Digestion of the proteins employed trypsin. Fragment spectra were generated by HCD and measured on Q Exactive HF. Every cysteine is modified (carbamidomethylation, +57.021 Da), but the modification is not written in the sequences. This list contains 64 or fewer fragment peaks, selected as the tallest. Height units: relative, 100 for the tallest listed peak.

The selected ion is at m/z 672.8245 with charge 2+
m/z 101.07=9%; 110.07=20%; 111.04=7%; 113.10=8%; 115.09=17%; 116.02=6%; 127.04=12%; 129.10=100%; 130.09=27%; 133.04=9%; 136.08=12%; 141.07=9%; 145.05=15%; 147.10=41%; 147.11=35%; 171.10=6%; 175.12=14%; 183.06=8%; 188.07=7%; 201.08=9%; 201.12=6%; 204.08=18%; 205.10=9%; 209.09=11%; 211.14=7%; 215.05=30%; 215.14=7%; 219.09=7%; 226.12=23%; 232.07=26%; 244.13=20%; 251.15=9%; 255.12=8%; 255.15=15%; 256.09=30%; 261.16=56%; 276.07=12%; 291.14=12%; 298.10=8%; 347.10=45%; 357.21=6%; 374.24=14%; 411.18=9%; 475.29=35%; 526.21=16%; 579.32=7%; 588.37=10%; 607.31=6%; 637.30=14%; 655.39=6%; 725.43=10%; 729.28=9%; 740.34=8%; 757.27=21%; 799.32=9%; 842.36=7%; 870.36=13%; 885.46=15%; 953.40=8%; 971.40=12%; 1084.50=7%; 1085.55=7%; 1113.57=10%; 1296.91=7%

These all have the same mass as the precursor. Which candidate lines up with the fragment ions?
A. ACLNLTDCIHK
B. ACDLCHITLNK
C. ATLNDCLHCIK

ACDLCHITLNK, candidate B.

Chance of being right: 99%
Matched peaks: 129.10 (y1-H2O); 261.16 (y2); 347.10 (b3); 147.11 (y1); 475.29 (y4); 130.09 (y1-NH3); 232.07 (b2); 757.27 (b6); 244.13 (y2-NH3); 110.07 (imm(H)); 204.08 (a2); 526.21 (int(DLCH)); 885.46 (y7); 637.30 (y10++); 374.24 (y3); 870.36 (b7); 276.07 (int(CD)); 971.40 (b8); 1113.57 (y9); 588.37 (y5); 725.43 (y6); 133.04 (imm(C(cam))); 251.15 (int(HI)); 411.18 (int(LCH)); 729.28 (a6); 298.10 (int(CH)); 953.40 (b8-H2O); 842.36 (a7); 1084.50 (b9); 215.14 (int(IT)); 357.21 (y3-NH3)